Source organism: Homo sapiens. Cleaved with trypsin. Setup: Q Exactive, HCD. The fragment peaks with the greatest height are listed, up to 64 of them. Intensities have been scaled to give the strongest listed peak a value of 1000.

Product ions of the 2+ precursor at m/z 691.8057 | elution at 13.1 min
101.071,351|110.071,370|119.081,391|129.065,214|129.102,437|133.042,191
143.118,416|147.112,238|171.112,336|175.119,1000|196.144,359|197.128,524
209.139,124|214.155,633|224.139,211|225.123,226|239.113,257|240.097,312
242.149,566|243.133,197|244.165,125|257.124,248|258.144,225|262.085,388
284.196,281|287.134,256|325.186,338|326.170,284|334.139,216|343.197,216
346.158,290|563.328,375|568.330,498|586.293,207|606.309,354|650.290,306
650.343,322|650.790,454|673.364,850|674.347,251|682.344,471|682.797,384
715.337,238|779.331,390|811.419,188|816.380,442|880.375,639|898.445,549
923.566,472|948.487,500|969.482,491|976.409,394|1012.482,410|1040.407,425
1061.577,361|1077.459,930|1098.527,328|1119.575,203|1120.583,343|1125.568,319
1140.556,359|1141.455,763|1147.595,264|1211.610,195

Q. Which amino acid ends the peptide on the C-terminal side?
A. R = arginine.

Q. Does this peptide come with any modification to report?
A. Yes, specifically carbamidomethylation on C4 and oxidation on M8.

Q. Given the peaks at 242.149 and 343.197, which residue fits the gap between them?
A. The two peaks differ by 101.048; this matches threonine (T), residue mass 101.048.

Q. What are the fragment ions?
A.
y1 175.119
y5 650.290
y6 779.331
y7 880.375
y8 1040.407
y9 1141.455
b2 242.149
b3 343.197
y5-CH4SO 586.293
y6-CH4SO 715.337
y7-CH4SO 816.380
y8-CH4SO 976.409
y9-CH4SO 1077.459
b2-H2O 224.139
b2-NH3 225.123
b3-H2O 325.186
b3-NH3 326.170
a1 101.071
a2 214.155
precursor-H2O^2+ 682.797
immonium C(cam) 133.042

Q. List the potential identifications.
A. QLTC[Carbamidomethyl]TEEM[Oxidation]AQR
Estimated probability: 0.99

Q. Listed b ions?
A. b2 and b3.

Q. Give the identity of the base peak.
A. The peak at m/z 175.119 is the ion y1, which here means the last residue (R), charge 1+.

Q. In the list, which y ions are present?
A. y1, y5, y6, y7, y8 and y9.

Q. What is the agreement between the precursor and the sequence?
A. A theoretical m/z of 691.8056 puts the error at +0.2 ppm.